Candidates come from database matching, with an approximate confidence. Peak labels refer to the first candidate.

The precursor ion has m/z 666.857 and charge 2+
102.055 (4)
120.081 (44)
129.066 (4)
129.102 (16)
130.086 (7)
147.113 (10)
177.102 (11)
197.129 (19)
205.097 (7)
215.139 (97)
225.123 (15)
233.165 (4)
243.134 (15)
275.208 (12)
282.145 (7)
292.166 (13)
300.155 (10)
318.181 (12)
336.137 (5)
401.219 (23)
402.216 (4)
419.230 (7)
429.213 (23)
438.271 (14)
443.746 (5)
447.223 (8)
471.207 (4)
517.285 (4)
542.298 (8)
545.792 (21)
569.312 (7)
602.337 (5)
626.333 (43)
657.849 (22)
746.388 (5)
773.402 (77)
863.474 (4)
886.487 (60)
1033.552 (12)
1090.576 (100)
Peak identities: y1 +K 147.11, y2 +K 275.21, y3 +Y 438.27, y4 +M 569.31, y5 +G 626.33, y6 +F 773.40, y7 +L 886.49, y7 2+ 443.75, y8 +F 1033.55, y8 2+ 517.29, y9 +G 1090.58, y9 2+ 545.79, y10 2+ +I 602.34, b2 +EI 243.13, b3 +G 300.16, b4 +F 447.22, y1-H2O 129.10, y1-NH3 130.09, b2-H2O 225.12, b3-H2O 282.15, b4-H2O 429.21, b5-H2O 542.30, b7-H2O 746.39, a1 102.06, a2 215.14, a4 419.23, p-H2O 2+ 657.85, int GF-CO 177.10, int GF 205.10, int YK 292.17, int IGF 318.18, int FGM 336.14, F immonium 120.08
Likeliest peptide: EIGFLFGMYKK
Estimated confidence: very high
Theoretical neutral mass: 1331.6948 Da
Protein match: Glutamate dehydrogenase (Celly_1066, F0REU0)
Location: 173-183
Protein's organism: Cellulophaga lytica

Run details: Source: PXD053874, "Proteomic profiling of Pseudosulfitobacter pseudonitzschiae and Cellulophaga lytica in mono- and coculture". The study covers Cellulophaga lytica and Pseudosulfitobacter pseudonitzschiae. Cells harvested from RMAR agar plates, lysed in SDS/DTT buffer by sonication, digested using protein aggregation capture on microparticles; nano-LC (nLC1000) Orbitrap Exploris 480 data-dependent MS/MS, label-free quantification with MaxQuant. Conditions of this sample: material: cells from agar colonies; medium: RMAR agar (1.2% agar). For digestion, trypsin was used. Instrument = Orbitrap Exploris 480; fragmentation = HCD.